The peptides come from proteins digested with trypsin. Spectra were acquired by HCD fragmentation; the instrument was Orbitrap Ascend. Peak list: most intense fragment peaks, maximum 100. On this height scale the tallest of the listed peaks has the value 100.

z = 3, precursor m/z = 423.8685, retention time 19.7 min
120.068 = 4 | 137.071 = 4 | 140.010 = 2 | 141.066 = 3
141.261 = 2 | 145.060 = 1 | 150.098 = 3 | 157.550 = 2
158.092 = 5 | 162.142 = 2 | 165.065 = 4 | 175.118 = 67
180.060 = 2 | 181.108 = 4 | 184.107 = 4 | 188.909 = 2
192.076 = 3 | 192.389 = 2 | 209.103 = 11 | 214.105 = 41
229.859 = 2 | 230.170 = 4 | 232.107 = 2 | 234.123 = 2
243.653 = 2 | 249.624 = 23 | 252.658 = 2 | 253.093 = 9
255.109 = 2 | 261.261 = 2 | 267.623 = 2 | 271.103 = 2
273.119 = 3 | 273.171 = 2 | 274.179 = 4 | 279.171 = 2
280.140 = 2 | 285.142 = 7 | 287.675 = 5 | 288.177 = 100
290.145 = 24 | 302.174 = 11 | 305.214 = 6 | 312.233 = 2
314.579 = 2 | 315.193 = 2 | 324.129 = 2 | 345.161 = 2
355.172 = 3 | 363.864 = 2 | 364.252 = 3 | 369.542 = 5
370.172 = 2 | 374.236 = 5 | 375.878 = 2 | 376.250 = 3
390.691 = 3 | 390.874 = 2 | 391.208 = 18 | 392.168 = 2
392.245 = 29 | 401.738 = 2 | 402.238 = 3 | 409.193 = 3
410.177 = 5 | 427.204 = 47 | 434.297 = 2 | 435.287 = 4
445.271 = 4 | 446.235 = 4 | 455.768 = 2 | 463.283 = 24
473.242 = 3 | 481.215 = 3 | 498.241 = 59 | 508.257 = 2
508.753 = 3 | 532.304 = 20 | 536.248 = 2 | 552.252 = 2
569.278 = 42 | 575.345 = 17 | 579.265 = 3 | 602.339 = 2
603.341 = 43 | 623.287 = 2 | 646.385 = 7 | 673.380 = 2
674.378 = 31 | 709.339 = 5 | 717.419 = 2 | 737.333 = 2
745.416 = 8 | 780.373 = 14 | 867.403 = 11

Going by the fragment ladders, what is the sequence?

Taking the precursor at m/z 423.8685 with its charge of 3+, we get a neutral mass of 1268.584 Da.

y series read C-terminus first; origin at water plus a proton (19.018):
y1 175.118: +156.100 = R
y2 290.145: +115.027 = D
y3 427.204: +137.059 = H
y4 498.241: +71.037 = A
y5 569.278: +71.037 = A
MH+ - last y ion: 700.31 = an open gap

The b ladder begins at 1.007 (a proton) and is read from the N-terminus:
b1 392.245: +391.238 = S with the terminal +304.21
b2 463.283: +71.038 = A

Across the two ladders, b 463.283 to the complement of y 569.278: 238.04 = an open gap

Putting the steps together: (tmtpro)-SA<238.04>AAHDR. This is not a full sequence.

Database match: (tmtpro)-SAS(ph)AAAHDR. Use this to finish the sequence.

The gap of 238.04 is S(ph)A, calculated 238.035.
Calculated mass 1268.584 Da; observed 1268.584 Da.

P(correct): 99%
Marked peaks: 175.118 y1+, 290.145 y2+, 427.204 y3+, 214.105 y3++, 498.241 y4+, 249.624 y4++, 569.278 y5+, 285.142 y5++, 392.245 b1+, 463.283 b2+, 158.092 y1-NH3+, 273.119 y2-NH3+, 409.193 y3-H2O+, 410.177 y3-NH3+, 481.215 y4-NH3+, 552.252 y5-NH3+, 623.287 y6-NH3+, 709.339 y7-H3PO4+, 355.172 y7-H3PO4++, 780.373 y8-H3PO4+, 390.691 y8-H3PO4++, 445.271 b2-H2O+, 532.304 b3-H3PO4+, 603.341 b4-H3PO4+, 674.378 b5-H3PO4+, 745.416 b6-H3PO4+, 364.252 a1+, 435.287 a2+, 391.208 prec-H3PO4+++, 181.108 AH-CO internal, 209.103 AH internal, 253.093 HD internal, 280.140 AAH internal, 324.129 AHD internal, 305.214 whole tag